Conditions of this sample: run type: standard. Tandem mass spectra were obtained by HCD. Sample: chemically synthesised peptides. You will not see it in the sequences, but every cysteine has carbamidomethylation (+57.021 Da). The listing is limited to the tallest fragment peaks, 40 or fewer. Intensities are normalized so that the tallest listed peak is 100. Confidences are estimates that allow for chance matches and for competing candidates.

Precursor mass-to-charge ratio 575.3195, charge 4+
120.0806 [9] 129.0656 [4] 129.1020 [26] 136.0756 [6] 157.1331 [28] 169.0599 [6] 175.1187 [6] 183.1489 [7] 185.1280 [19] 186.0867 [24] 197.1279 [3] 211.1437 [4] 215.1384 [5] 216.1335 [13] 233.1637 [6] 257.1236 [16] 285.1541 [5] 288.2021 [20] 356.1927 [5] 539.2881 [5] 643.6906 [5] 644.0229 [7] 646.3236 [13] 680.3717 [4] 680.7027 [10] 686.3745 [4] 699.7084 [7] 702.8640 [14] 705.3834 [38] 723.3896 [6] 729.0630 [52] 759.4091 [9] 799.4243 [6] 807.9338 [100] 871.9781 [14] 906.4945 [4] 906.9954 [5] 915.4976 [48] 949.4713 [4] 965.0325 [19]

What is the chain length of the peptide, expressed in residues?
A total of 21 residues.

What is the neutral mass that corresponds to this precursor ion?
A neutral mass of 2297.249 Da follows from (m/z − 1.00728) × 4.

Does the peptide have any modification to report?
No reportable modification.

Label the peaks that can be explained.
175.12 -> y1 | 288.20 -> y2 | 646.32 -> y11^2 | 702.86 -> y12^2 | 759.41 -> y13^2 | 807.93 -> y14^2 | 871.98 -> y15^2 | 915.50 -> y16^2 | 965.03 -> y17^2 | 643.69 -> y17^3 | 686.37 -> y18^3 | 705.38 -> y19^3 | 729.06 -> y20^3 | 185.13 -> b2 | 799.42 -> y14-NH3^2 | 906.49 -> y16-H2O^2 | 157.13 -> a2 | 129.07 -> internal-AG | 183.15 -> internal-PL-CO | 186.09 -> internal-GQ | 211.14 -> internal-PL | 216.13 -> internal-SK | 257.12 -> internal-AGQ | 285.15 -> internal-GQV | 356.19 -> internal-AGQV | 644.02 -> y17^3 iso1 | 907.00 -> y16-H2O^2 iso1

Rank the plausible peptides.
IAGQVSKPLLSVRSEMNAELR
Confidence in the match: almost certain

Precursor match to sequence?
The m/z calculates to 575.3204, so the error is -1.6 ppm.